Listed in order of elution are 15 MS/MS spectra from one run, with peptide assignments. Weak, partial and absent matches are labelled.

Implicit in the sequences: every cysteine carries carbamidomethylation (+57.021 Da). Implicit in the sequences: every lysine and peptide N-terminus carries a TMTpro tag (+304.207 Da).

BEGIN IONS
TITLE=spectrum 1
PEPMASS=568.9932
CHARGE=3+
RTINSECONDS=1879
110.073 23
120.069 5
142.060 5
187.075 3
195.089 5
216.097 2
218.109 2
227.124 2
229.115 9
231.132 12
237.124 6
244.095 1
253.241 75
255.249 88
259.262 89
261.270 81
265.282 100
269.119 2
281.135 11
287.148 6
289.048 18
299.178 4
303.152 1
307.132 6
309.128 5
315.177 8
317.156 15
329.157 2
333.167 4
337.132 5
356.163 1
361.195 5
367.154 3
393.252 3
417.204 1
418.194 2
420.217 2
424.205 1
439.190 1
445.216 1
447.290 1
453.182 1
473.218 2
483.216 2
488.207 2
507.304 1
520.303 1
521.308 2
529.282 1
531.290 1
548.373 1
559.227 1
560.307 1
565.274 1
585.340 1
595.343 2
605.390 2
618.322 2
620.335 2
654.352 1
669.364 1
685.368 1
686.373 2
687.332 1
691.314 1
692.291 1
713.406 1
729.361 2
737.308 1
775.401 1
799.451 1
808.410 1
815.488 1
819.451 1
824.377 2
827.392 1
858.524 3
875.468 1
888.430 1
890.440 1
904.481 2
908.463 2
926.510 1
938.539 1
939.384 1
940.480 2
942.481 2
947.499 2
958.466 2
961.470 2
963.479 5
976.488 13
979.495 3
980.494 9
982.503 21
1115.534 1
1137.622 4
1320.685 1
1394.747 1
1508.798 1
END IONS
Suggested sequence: none found

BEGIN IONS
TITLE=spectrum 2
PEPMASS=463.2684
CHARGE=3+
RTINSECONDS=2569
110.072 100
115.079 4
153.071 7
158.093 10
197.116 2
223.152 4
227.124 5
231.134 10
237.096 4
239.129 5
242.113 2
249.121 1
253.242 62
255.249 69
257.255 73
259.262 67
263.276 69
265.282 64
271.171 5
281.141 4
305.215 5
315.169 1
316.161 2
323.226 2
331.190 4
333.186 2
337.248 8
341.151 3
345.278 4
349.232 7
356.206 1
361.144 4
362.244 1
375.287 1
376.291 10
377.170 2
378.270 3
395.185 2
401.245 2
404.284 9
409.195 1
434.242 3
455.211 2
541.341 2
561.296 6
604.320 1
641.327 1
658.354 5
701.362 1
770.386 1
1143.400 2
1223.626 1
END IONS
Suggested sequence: no peptide assigned

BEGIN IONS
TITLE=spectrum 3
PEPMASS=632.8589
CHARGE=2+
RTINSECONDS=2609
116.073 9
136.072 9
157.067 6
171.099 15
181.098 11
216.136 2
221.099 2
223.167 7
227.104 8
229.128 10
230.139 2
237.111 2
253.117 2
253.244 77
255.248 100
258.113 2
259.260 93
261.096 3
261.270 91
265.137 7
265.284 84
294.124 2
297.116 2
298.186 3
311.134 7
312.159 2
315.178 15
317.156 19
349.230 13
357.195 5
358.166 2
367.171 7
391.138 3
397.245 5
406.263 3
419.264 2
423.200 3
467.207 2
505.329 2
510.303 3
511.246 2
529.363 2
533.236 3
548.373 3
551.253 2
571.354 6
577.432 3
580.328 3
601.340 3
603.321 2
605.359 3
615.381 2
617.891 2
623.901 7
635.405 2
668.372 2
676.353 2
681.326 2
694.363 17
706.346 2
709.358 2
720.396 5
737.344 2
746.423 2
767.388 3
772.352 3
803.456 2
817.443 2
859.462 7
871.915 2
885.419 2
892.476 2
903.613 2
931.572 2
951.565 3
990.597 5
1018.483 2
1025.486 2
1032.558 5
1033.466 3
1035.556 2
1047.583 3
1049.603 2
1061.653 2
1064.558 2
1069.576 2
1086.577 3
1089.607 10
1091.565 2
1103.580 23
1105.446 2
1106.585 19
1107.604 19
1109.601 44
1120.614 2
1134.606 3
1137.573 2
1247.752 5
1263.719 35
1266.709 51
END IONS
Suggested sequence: unassigned

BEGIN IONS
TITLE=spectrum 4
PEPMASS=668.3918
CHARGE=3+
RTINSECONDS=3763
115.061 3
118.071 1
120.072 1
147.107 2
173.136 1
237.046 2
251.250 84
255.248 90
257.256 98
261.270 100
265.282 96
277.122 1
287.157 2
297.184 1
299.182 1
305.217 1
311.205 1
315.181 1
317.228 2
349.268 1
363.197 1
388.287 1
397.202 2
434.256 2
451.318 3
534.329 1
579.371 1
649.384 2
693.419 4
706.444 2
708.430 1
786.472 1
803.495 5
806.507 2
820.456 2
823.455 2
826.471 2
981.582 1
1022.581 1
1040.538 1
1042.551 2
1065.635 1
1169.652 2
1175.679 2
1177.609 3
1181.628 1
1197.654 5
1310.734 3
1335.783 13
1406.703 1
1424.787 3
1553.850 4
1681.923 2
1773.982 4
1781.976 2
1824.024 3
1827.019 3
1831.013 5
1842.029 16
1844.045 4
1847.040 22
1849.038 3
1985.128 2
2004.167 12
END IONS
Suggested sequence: EKDSELNQK (prob. 85%); or something else (prob. 15%)
Order not fixed by the main ion series: K2-D3, S4-E5
Interpreted peaks: [(451.318, "y1"), (579.371, "y2"), (693.419, "y3"), (806.507, "y4"), (1022.581, "y6"), (434.256, "b1"), (981.582, "b3"), (1197.654, "b5"), (1310.734, "b6"), (1424.787, "b7")]

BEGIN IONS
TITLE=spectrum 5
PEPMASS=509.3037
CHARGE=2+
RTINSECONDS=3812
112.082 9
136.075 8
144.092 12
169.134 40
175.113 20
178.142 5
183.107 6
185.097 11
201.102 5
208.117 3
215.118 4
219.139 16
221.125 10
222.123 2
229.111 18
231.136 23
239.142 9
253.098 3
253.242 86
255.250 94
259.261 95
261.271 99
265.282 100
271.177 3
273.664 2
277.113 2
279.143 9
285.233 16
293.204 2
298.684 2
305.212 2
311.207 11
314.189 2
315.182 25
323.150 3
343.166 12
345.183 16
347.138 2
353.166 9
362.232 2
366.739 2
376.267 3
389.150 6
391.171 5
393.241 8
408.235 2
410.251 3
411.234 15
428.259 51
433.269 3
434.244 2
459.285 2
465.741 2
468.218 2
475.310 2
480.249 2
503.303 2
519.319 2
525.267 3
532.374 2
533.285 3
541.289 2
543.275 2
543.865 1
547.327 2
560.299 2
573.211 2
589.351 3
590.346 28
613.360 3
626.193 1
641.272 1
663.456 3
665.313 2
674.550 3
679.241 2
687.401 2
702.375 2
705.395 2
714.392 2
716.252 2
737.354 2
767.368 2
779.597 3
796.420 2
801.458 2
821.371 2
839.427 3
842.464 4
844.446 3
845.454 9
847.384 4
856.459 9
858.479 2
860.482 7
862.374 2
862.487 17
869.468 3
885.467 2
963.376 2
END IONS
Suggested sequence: no confident match

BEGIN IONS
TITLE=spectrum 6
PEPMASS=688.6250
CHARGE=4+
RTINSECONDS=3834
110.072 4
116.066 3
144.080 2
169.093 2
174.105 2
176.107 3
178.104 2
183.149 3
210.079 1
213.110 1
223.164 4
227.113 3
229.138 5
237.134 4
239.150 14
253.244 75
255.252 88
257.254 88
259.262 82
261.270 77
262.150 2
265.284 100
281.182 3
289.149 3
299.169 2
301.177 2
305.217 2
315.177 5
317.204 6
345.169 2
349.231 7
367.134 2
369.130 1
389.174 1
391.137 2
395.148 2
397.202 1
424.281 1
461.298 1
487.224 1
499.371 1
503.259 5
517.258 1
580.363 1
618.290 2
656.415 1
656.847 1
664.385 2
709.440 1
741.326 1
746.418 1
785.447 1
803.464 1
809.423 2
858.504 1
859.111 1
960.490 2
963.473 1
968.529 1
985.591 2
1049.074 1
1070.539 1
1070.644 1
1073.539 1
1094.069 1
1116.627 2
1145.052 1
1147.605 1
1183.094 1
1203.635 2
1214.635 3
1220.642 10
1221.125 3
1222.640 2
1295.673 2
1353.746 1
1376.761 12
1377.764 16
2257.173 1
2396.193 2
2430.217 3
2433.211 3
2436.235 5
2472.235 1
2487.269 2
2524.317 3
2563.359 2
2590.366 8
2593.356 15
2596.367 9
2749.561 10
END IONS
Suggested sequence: FKEGAETENSKDEQAR (prob. 50%); or something else (prob. 50%)
Interpreted peaks: [(503.259, "y4"), (618.290, "y5"), (1070.644, "b4"), (1353.746, "b7-18"), (424.281, "a1"), (305.217, "whole tag")]

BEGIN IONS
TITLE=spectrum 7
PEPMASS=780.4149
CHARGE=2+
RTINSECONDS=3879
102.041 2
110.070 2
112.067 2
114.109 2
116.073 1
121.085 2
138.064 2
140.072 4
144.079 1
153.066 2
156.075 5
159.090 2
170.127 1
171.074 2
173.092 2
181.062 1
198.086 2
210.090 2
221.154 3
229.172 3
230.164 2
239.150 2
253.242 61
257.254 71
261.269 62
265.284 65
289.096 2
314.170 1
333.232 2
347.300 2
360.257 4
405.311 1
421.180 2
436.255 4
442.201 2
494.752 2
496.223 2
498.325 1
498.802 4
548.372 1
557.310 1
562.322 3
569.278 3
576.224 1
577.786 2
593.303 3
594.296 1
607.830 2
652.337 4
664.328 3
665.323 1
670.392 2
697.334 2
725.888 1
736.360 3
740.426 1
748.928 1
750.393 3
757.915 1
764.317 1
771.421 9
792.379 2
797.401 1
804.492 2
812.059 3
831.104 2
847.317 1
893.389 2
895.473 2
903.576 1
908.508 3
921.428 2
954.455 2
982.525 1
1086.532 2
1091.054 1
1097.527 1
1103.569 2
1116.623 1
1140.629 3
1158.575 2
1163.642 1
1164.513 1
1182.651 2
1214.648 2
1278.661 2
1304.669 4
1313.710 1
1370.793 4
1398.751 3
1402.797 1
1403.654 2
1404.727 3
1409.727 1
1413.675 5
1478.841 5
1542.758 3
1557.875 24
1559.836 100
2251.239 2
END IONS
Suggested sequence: not identified

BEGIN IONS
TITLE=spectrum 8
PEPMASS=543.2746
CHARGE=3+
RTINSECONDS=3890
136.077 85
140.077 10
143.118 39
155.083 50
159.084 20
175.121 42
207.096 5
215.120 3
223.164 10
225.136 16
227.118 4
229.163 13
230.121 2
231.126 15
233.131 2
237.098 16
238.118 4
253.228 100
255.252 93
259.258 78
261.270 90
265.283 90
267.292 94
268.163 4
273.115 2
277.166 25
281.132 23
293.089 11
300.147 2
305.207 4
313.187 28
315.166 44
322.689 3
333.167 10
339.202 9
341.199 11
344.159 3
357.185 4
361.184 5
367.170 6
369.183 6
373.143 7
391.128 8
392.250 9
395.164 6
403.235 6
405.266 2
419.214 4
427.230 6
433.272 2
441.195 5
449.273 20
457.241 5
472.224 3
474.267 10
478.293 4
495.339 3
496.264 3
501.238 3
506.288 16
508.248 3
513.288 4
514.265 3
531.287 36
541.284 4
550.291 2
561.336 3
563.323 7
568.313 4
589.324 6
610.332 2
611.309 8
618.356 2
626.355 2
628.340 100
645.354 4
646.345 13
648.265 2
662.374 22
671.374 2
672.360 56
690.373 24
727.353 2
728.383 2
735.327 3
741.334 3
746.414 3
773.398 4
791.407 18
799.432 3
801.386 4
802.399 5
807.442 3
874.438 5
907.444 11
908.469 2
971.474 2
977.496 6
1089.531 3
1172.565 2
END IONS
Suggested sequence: none found

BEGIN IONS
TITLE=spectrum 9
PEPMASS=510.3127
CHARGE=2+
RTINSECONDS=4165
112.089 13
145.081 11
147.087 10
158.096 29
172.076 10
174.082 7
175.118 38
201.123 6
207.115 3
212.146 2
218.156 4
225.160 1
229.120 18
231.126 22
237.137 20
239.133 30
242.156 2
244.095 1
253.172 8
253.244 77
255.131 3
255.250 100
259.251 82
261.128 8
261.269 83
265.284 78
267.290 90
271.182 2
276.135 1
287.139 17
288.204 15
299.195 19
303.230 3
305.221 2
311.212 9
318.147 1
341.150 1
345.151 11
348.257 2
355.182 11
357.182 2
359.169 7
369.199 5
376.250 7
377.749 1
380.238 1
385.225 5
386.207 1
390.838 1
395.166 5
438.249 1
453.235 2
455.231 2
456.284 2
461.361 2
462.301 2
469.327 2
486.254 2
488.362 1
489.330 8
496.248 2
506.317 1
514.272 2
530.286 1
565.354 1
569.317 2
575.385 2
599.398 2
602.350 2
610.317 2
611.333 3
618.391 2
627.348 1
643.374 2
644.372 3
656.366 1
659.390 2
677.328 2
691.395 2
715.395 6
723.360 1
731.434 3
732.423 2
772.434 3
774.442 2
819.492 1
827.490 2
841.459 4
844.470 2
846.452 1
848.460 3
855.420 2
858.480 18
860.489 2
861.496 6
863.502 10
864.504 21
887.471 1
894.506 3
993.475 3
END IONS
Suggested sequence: none found

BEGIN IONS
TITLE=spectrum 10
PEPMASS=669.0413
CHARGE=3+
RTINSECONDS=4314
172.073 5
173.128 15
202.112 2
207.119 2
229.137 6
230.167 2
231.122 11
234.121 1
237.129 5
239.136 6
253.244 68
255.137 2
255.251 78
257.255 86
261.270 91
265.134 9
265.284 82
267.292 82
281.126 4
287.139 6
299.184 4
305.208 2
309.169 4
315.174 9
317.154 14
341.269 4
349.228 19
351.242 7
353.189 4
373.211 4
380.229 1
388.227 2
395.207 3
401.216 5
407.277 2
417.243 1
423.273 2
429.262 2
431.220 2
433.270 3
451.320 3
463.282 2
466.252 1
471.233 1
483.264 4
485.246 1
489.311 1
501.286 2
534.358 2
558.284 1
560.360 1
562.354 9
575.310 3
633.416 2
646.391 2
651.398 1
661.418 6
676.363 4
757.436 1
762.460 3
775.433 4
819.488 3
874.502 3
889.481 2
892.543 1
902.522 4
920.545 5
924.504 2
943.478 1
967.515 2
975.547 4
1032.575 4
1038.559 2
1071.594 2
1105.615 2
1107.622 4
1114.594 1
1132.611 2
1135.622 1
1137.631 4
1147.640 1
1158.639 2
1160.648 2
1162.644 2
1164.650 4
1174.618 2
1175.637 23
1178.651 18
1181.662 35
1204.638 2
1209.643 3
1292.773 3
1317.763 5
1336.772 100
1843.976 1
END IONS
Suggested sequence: no reliable match
Some peaks fit a peptide that may have been co-isolated: GTVVTGTLER [z=2] - y3 417.243, b2 463.282, b3 562.354, b4 661.418, y6 676.363, y7 775.433, b6 819.488, y8 874.502, y9 975.547

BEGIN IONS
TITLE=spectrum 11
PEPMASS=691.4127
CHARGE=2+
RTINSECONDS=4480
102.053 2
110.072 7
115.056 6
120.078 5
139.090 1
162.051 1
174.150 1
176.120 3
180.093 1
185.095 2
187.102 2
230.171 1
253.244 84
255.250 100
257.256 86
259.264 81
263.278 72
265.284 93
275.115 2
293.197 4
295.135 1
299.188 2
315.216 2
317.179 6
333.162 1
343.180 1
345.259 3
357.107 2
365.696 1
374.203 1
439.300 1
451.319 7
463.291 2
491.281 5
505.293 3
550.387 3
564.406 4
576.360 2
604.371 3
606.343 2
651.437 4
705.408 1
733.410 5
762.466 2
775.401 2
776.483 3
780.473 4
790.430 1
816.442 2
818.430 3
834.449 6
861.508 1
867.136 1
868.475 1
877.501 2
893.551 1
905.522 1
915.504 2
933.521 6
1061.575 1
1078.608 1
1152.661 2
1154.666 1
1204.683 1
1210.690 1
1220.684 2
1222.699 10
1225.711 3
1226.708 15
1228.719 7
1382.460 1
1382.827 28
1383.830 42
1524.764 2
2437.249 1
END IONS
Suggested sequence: AETVEPK (prob. 40%); or something else (prob. 60%)
Interpreted peaks: [(451.319, "y1"), (776.483, "y4"), (505.293, "b2"), (606.343, "b3"), (705.408, "b4"), (834.449, "b5"), (816.442, "b5-18")]

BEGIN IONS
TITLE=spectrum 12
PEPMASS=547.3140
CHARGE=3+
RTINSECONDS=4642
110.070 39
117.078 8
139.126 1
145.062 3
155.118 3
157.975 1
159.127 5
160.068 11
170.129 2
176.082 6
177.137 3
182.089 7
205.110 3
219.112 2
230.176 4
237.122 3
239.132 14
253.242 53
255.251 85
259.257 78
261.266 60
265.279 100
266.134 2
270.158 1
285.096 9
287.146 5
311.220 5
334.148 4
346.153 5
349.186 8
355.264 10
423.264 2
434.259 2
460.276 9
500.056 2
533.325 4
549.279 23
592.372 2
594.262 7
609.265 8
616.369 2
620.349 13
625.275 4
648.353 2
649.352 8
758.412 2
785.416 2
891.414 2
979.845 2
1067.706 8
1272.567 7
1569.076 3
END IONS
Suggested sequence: no reliable match

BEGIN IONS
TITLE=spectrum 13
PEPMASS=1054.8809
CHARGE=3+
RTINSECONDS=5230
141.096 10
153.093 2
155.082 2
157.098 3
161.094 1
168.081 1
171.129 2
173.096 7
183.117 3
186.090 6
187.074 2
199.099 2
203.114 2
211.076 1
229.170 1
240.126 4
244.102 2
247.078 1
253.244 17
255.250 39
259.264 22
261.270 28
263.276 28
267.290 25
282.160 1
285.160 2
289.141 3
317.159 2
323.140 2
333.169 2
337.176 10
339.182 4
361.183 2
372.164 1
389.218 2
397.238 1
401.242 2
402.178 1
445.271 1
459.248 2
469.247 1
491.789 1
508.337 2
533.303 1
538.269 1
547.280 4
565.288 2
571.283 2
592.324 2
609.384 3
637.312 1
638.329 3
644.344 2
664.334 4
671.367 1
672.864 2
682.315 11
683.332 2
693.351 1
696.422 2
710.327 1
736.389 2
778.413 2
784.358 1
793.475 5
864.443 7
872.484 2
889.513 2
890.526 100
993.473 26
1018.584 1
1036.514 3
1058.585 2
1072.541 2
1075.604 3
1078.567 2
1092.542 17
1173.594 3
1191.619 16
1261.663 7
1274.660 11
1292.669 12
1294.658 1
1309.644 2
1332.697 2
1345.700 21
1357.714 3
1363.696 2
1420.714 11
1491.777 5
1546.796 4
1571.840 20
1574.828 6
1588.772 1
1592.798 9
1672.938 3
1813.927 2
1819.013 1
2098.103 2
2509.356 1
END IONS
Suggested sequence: unidentified
Some peaks fit a peptide that may have been co-isolated: DATSGQEVVTAGATPAAAGEGQPPSTGK [z=3] - b3 592.324, y4 696.422, y5 793.475, b6 864.443, y6 890.526, y7 1018.584, y8 1075.604, b8 1092.542, b9 1191.619, y10 1261.663, b10 1292.669, b11 1363.696, y14 1571.840

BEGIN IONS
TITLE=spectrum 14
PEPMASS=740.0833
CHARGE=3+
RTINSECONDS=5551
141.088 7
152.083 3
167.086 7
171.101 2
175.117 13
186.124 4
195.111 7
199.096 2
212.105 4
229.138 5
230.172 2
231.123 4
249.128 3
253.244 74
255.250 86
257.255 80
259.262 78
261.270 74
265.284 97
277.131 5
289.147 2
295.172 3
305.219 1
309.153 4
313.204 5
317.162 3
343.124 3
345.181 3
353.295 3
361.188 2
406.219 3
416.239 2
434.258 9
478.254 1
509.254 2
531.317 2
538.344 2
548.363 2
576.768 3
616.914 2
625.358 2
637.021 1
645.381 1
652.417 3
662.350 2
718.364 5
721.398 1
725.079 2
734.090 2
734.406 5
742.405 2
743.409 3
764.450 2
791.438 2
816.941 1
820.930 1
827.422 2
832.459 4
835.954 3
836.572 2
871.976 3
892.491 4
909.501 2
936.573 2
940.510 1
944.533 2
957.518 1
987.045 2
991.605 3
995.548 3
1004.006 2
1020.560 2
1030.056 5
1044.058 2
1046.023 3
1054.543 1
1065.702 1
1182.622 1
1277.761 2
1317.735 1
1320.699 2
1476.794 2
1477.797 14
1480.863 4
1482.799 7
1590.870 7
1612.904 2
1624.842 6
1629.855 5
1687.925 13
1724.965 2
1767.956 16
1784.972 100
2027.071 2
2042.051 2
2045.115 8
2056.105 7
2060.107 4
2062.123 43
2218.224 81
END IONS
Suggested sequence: no peptide assigned

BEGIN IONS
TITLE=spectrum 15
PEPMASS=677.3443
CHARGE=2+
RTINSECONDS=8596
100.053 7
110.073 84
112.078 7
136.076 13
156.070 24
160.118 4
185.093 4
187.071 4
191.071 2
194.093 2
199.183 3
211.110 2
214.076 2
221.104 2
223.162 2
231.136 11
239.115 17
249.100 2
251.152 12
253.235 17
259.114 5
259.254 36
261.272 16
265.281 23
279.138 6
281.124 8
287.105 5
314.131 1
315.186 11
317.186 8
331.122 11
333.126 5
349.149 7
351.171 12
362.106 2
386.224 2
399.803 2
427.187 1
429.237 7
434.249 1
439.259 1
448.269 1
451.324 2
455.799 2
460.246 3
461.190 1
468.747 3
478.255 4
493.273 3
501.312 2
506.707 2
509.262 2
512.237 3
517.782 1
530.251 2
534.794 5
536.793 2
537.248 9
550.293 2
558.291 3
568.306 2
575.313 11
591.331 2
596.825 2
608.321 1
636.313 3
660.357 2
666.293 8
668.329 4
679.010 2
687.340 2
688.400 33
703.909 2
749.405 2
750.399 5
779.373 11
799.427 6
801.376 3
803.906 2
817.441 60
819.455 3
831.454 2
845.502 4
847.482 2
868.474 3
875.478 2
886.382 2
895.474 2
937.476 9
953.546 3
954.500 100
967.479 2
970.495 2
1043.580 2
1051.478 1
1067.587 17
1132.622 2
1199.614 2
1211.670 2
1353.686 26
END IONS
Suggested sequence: unknown

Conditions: This one is from Cricetulus griseus. The proteins had been digested by trypsin. These spectra were measured on timsTOF Pro.